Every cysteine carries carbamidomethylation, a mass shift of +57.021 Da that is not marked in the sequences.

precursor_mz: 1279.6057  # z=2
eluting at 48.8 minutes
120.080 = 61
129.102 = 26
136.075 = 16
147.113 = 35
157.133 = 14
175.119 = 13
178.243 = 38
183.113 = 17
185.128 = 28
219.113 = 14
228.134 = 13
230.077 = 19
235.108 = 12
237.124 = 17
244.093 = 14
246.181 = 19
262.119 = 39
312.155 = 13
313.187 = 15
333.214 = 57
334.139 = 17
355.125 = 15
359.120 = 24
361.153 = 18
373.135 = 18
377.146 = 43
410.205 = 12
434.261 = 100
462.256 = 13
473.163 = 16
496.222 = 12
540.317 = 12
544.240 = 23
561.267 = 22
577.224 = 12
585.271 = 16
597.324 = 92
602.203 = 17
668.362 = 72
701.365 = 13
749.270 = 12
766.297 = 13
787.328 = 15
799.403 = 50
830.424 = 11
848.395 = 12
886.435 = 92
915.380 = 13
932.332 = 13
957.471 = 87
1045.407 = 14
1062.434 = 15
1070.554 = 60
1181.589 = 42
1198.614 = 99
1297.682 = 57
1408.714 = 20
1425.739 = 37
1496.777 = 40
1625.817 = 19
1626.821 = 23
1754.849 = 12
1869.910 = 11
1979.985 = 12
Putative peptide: LAFNDENEEAQVQLASMAYTSVK [confident, 99%]
Modified residues: none | Monoisotopic mass: 2557.2006 Da | Share of listed intensity explained: 83% | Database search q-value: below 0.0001 | Order not fixed by the main ion series: L1-A2, F3-D5, E6-N7
Assignments: 120.080 is immonium F; 129.102 is y(1)-H2O; 136.075 is immonium Y; 147.113 is y(1); 157.133 is a(2); 185.128 is b(2); 219.113 is int. AF; 228.134 is int. QV; 230.077 is int. ND; 235.108 is int. AY; 244.093 is int. EN; 246.181 is y(2); 262.119 is int. FN; 313.187 is int. QLA; 333.214 is y(3); 355.125 is int. ENE-H2O; 359.120 is int. NDE; 361.153 is int. ASMA; 373.135 is int. ENE; 377.146 is int. FND; 434.261 is y(4); 473.163 is int. NDEN; 544.240 is b(5)-NH3; 561.267 is b(5); 597.324 is y(5); 668.362 is y(6); 787.328 is b(7)-NH3; 799.403 is y(7); 886.435 is y(8); 915.380 is b(8)-H2O; 957.471 is y(9); 1045.407 is b(9)-NH3; 1062.434 is b(9); 1070.554 is y(10); 1181.589 is y(11)-NH3; 1198.614 is y(11); 1297.682 is y(12); 1408.714 is y(13)-NH3; 1425.739 is y(13); 1496.777 is y(14); 1625.817 is y(15); 1626.821 is y(15) iso1; 1754.849 is y(16)

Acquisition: Source species: Prevotella intermedia ATCC 25611 = DSM 20706. Sample details: strain: ATCC 25611; medium: brain-heart infusion and tryptic soy broth with hemin, vitamin K and cysteine; time: 24 h growth. Digestion of the proteins employed trypsin. The data come from Orbitrap Fusion Lumos.